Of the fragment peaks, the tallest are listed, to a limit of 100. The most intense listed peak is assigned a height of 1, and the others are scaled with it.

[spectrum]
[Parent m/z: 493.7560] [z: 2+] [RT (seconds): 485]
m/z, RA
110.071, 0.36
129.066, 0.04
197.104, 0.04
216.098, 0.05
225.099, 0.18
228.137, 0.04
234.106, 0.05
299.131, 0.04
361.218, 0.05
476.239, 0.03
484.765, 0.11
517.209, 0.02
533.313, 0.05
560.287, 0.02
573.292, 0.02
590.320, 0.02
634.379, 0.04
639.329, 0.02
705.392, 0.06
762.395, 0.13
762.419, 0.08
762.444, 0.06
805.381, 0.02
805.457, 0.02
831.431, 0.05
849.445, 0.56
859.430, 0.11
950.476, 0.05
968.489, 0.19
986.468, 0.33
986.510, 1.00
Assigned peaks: 361.218 -> y3 | 533.313 -> y5 | 705.392 -> y7 | 762.419 -> y8 | 849.445 -> y9 | 225.099 -> b2 | 831.431 -> y9-H2O | 197.104 -> a2 | 484.765 -> prec-H2O 2+ | 986.510 -> prec | 216.098 -> internal-SGA | 110.071 -> Imm-H
Top candidate: HSGATTASVR, 90%
Chemical formula: C39H67N15O15
Theoretical neutral mass: 985.4941 Da
Backbone bonds with an ion: 5 of 9
Observed mass: 985.497 Da
Stretches of unproven order: A4-T5, T6-A7, S8-R10

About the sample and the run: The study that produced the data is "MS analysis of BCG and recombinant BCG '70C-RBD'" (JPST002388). The study checks expression of a recombinant fusion protein (MPB70 C-terminal region with the SARS-CoV-2 spike receptor-binding domain) in Mycobacterium bovis BCG. Culture filtrate and cell lysate of parental BCG and recombinant BCG 70C-RBD were separated by SDS-PAGE, and bands near 40 and 60 kDa were analysed by LC-MS/MS. Sample details: organism: Mycobacterium bovis BCG; medium: Sauton medium; extract: SDS-PAGE gel band, in-gel trypsin digest. The proteins were cleaved with trypsin. Instrument used: TripleTOF 5600.